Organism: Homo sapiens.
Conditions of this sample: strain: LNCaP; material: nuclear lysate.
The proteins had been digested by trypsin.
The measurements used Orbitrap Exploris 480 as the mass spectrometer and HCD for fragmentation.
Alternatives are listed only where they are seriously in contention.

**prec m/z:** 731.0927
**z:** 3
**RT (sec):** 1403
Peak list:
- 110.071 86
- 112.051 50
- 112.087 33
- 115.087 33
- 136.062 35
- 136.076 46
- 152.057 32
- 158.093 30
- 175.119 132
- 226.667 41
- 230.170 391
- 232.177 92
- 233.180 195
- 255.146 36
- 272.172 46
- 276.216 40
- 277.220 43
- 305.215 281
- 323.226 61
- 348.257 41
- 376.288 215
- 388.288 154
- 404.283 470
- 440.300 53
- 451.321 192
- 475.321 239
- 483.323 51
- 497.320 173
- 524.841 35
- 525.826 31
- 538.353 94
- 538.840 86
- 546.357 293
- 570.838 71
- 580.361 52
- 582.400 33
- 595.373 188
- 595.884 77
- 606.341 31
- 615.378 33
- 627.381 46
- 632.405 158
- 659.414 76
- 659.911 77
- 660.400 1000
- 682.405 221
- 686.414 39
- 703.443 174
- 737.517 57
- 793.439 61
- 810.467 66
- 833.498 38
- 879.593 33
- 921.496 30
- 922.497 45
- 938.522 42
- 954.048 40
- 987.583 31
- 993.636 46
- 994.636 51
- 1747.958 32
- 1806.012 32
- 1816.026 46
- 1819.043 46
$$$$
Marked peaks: 451.321 is y1 +K[TMTpro]; 538.353 is y2 +S; 595.373 is y3 +G; 682.405 is y4 +S; 810.467 is y5 +Q; 938.522 is y6 +Q; 737.517 is b1 +[TMTpro]-K[TMTpro]; 879.593 is b3 +AA; 440.300 is b3++; 993.636 is b4 +N; 497.320 is b4++; 570.838 is b5++ +M[Oxidation]; 627.381 is b6++ +L; 793.439 is y5-NH3; 921.496 is y6-NH3; 305.215 is intact tag; 994.636 is b4 M+1
Best match: [TMTpro]-K[TMTpro]AANM[Oxidation]LQQSGSK[TMTpro]
Confidence: very strong, 99%
Next best: none
Mods: a TMTpro tag on the N-terminus, a TMTpro tag on K1, oxidation on M5 and a TMTpro tag on K12; Molecular formula: C75[13C]21H166N20[15N]6O28S; Calculated monoisotopic mass: 2190.2612 Da; Precursor error: -2.3 ppm; Share of listed intensity explained: 25%; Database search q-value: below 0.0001; Source protein: ATP-dependent DNA helicase Q1 (RECQL, P46063); Taxon: Homo sapiens; Neutral mass: 2190.256 Da; Residues whose order the peaks leave open: none